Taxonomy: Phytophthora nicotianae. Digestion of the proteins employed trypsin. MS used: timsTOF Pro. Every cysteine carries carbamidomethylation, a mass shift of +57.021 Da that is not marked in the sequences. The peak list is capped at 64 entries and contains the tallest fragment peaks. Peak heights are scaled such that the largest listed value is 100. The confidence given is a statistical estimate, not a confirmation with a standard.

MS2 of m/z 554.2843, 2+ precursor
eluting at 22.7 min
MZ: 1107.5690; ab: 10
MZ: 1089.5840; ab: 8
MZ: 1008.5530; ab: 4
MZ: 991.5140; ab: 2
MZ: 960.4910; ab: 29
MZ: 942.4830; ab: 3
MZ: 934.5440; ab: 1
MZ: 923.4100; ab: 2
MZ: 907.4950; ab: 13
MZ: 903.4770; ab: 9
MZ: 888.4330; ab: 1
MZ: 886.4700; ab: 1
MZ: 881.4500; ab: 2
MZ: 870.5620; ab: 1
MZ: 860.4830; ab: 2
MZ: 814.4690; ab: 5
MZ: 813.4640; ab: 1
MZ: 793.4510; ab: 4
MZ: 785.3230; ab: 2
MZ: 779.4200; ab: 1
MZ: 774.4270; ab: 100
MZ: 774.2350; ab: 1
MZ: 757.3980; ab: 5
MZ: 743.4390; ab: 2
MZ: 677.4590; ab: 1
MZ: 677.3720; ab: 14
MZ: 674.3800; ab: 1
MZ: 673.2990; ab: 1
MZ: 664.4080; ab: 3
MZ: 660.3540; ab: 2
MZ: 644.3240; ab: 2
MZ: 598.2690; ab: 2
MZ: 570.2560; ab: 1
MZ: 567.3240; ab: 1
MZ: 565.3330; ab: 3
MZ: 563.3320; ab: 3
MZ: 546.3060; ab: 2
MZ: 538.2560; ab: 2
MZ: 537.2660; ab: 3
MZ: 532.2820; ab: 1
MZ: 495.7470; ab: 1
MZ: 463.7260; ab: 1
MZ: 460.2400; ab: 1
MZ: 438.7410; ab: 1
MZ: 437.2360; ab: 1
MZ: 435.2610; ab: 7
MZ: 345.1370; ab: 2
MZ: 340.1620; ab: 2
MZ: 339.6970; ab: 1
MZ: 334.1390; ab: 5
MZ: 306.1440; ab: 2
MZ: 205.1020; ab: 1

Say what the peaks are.
306.1440: a3+ | 334.1390: b3+ | 340.1620: int(PNQ) | 546.3060: y4-NH3+ | 563.3320: y4+ | 660.3540: y5-NH3+ | 673.2990: b6+ | 677.3720: y5+ | 757.3980: y6-NH3+ | 774.4270: y6+ | 903.4770: y7+ | 942.4830: y8-H2O+ | 960.4910: y8+

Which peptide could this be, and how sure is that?
FGEPNQFIR 99%
Probably mixed in: VTNEVFALSK, charge 2, m/z 554.31; its peaks: 565.3330: y5+ | 664.4080: y6+ | 793.4510: y7+ | 907.4950: y8+